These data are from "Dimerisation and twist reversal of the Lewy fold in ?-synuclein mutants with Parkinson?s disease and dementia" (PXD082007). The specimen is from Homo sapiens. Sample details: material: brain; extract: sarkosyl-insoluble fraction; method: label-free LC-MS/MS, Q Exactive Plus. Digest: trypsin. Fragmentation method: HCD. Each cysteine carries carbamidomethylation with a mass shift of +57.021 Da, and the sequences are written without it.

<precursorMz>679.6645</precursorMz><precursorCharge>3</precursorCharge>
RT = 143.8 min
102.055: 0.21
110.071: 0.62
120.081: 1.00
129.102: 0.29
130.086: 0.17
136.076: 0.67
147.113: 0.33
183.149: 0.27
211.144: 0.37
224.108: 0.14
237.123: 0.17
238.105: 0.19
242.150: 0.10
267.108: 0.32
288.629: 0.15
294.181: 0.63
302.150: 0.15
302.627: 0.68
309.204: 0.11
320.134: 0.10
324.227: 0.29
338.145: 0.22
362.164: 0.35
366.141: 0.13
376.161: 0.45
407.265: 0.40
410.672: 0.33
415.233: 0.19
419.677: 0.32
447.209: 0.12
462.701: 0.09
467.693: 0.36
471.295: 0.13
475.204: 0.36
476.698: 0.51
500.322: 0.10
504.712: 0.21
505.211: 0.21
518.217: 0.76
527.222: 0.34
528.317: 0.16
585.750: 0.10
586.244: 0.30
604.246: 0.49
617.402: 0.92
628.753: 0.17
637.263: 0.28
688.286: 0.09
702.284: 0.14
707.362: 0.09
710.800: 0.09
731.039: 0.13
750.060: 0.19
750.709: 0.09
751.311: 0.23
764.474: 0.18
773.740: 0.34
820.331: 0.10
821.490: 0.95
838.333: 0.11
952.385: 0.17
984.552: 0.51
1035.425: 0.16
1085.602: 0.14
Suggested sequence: HEAHEFSNTYGFPIIFK - 99%
Formula: C97H133N23O26
Theoretical neutral mass: 2035.9792 Da
Precursor mass error: -3.7 ppm
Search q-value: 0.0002
From protein: Pyruvate carboxylase, mitochondrial (PC, P11498)
Residues: 178-194
Species: Homo sapiens
Measured neutral mass: 2035.972 Da
Residues the ladder does not order: H1-E2, P13-I14
Explained peaks: 102.055 is E immonium | 110.071 is H immonium | 120.081 is F immonium | 129.102 is y_1-H2O | 130.086 is y_1-NH3 | 136.076 is Y immonium | 147.113 is y_1 | 183.149 is internal-PI-CO | 211.144 is internal-PI | 238.105 is b_4(2+) | 267.108 is b_2 | 294.181 is y_2 | 302.150 is internal-GFP | 302.627 is b_5(2+) | 309.204 is y_5(2+) | 320.134 is b_3-H2O | 324.227 is internal-PII | 338.145 is b_3 | 376.161 is b_6(2+) | 407.265 is y_3 | 410.672 is b_7-H2O(2+) | 415.233 is internal-GFPI | 419.677 is b_7(2+) | 447.209 is a_4 | 467.693 is b_8-H2O(2+) | 471.295 is internal-FPII | 475.204 is b_4 | 476.698 is b_8(2+) | 518.217 is b_9-H2O(2+) | 527.222 is b_9(2+) | 604.246 is b_5 | 617.402 is y_5 | 628.753 is b_11-NH3(2+) | 637.263 is b_11(2+) | 702.284 is b_12-NH3(2+) | 710.800 is b_12(2+) | 751.311 is b_6 | 764.474 is y_6 | 820.331 is b_7-H2O | 821.490 is y_7 | 952.385 is b_8 | 984.552 is y_8 | 1035.425 is b_9-H2O | 1085.602 is y_9